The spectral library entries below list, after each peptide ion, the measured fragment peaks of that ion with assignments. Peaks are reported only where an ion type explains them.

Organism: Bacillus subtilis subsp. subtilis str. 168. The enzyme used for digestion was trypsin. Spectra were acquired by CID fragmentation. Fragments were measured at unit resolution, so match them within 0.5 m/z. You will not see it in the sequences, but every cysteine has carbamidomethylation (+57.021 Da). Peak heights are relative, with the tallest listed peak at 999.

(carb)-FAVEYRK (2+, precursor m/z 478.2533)
163.0;151 "a(1)"
191.0;332 "b(1)"
262.1;488 "b(2)"
347.9;312 "y(5)^2"
361.2;196 "b(3)"
383.4;403 "y(6)^2"
466.3;544 "y(3)"
467.3;121 "y(3) 13C"
595.4;999 "y(4)"
596.4;170 "y(4) 13C"
694.4;573 "y(5)"
695.5;173 "y(5) 13C"
765.5;313 "y(6)"
766.5;131 "y(6) 13C"
809.5;139 "b(6)"
ID confidence: 85%